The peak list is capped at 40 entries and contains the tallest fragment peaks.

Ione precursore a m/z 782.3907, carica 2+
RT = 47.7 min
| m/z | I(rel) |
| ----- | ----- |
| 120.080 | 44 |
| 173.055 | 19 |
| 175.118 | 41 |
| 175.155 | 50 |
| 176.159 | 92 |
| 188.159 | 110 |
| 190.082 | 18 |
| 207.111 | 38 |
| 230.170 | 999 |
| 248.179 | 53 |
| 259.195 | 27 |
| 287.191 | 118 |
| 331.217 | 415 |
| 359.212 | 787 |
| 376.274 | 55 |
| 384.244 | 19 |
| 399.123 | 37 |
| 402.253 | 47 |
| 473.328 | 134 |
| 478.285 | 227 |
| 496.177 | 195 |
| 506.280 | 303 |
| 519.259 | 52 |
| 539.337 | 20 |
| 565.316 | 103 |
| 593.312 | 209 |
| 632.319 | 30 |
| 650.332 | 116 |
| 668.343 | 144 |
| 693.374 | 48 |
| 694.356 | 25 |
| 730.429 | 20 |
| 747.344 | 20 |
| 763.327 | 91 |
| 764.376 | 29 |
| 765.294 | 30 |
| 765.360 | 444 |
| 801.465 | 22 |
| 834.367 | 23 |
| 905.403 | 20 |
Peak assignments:
376.27 → y1 +K(tmt)
473.33 → y2 +P
730.43 → y5 +AGE
801.47 → y6 +A
519.26 → b3 +(tmt)-SSD
763.33 → b5 +ED
834.37 → b6 +A
905.40 → b7 +A
230.17 → tag ion
Ranking:
1. (tmt)-SSDEDAAGEPK(tmt) | leaning

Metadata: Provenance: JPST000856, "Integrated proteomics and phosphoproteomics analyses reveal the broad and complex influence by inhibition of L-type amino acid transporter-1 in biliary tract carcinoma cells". Source organism: Homo sapiens. Experimental condition: strain: KKU-213; material: biliary tract cancer cells; extract: whole proteome. Digestion of the proteins employed trypsin. The data come from Q Exactive.